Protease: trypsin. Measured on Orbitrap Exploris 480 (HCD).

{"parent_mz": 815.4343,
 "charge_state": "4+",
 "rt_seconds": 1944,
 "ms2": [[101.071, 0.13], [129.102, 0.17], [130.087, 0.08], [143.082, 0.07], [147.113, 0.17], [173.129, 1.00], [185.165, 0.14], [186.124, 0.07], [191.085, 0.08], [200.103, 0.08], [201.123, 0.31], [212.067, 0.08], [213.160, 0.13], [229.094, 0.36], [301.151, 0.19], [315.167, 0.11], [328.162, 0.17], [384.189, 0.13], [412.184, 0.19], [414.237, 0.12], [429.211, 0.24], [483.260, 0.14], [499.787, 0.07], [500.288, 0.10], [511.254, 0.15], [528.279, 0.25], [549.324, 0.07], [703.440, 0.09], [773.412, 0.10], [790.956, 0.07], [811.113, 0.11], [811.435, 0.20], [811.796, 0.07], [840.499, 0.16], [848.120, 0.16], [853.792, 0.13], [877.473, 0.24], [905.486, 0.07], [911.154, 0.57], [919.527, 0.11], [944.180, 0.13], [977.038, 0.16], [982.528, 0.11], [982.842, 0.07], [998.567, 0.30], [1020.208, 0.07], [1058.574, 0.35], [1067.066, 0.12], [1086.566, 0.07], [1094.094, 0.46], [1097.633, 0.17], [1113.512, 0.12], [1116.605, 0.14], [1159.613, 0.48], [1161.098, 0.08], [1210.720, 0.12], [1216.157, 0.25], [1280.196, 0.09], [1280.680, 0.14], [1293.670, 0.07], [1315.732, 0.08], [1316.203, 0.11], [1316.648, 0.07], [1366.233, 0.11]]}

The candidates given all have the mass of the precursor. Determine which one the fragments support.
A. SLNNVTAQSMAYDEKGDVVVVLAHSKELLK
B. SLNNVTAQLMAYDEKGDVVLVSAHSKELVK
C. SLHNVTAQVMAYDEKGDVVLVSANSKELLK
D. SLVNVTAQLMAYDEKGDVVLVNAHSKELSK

Option B: SLNNVTAQLMAYDEKGDVVLVSAHSKELVK. b and y ions matched: 14 for A, 28 for B, 3 for C and 4 for D.

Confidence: very high, 99%
Labelled peaks:
immonium Q 101.071
y1-H2O 129.102
y1-NH3 130.087
y1 147.113
a2 173.129
int. VL-CO 185.165
int. KG 186.124
int. AQ 200.103
b2 201.123
int. VL 213.160
int. NN 229.094
int. TAQ 301.151
b3 315.167
int. NNV 328.162
b4-NH3 412.184
int. TAQL 414.237
b4 429.211
y9++ 499.787
a5 500.288
b5-NH3 511.254
b5 528.279
y10++ 549.324
y6 703.440
y21+++ 773.412
y15++ 790.956
y22+++ 811.113
y7 840.499
y23+++ 853.792
y24+++ 877.473
y25+++ 911.154
y17++ 919.527
y26+++ 944.180
y18++ 977.038
y9 998.567
y28+++ 1020.208
y19++ 1058.574
y20++ 1094.094
y10 1097.633
y21++ 1159.613
y11 1210.720
y22++ 1216.157
y23++ 1280.196
y25++ 1366.233